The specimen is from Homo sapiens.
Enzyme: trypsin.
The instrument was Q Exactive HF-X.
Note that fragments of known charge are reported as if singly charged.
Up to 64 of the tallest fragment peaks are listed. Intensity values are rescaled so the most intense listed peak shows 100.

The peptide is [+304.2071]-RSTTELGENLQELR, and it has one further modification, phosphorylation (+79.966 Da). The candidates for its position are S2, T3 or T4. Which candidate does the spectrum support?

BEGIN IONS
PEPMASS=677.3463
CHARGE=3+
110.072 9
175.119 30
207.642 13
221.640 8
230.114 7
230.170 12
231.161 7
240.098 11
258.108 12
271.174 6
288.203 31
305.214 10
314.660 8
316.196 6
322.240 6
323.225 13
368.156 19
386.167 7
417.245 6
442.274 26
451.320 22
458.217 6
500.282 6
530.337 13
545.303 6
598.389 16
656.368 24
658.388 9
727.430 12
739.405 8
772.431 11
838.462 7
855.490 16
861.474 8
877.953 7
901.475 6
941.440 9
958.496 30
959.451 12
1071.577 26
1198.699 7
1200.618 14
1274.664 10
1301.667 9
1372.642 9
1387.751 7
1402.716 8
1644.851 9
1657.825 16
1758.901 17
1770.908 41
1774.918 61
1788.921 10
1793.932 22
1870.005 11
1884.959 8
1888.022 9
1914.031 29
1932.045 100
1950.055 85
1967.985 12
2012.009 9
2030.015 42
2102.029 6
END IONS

[+304.2071]-RS[+79.9663]TTELGENLQELR, modified at S2. For b2 2+ at 314.660 and y12 at 1402.716, S2 gives a match and placement on T3 gives none. b2 2+ at 314.660, y11 at 1301.667 and y12 at 1402.716 will fit S2 but will not fit T4.

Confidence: 98%
Fragment matches: 175.119: y1, 231.161: b1 2+, 271.174: y2-NH3, 288.203: y2, 305.214: whole tag, 314.660: b2 2+, 316.196: b3-H3PO4 2+, 417.245: y3, 530.337: b2-H3PO4, 545.303: y4, 658.388: y5, 772.431: y6, 861.474: b5-H3PO4, 901.475: y7, 941.440: b5-H2O, 958.496: y8, 959.451: b5, 1071.577: y9, 1200.618: y10, 1274.664: b9-H3PO4, 1301.667: y11, 1372.642: b9, 1387.751: b10-H3PO4, 1402.716: y12, 1644.851: b12-H3PO4, 2030.015: prec